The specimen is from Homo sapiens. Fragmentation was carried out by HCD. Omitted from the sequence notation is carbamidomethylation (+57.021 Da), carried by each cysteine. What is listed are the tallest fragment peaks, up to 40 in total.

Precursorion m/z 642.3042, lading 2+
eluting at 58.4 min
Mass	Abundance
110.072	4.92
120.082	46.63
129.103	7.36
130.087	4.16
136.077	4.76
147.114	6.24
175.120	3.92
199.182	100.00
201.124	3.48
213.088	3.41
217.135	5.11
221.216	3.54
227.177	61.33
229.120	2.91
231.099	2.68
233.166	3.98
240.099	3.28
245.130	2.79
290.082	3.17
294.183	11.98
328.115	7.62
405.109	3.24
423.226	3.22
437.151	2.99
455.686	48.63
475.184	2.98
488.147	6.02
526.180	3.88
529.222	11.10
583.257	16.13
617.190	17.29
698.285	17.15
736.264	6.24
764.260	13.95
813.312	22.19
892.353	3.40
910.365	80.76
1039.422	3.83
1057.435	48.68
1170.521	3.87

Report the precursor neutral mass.
That works out to 1282.594 Da: (m/z − 1.00728) × 2.

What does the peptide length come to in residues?
The peptide has 10 residues.

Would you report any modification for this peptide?
No, nothing to report.

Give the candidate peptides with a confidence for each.
IIFPDDCEFK (confident)

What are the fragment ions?
imm F 120.082, y1-H2O 129.103, y1-NH3 130.087, y1 147.114, a2 199.182, PD internal 213.088, FP-CO internal 217.135, b2 227.177, FP internal 245.130, CE internal 290.082, y2 294.183, PDD internal 328.115, DCE internal 405.109, y3 423.226, CEF internal 437.151, y7++ 455.686, FPDD internal 475.184, PDDC internal 488.147, y8++ 529.222, y4 583.257, PDDCE internal 617.190, y5 698.285, PDDCEF internal 764.260, y6 813.312, y7-H2O 892.353, y7 910.365, y8-H2O 1039.422, y8 1057.435, y9 1170.521

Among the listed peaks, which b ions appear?
b2.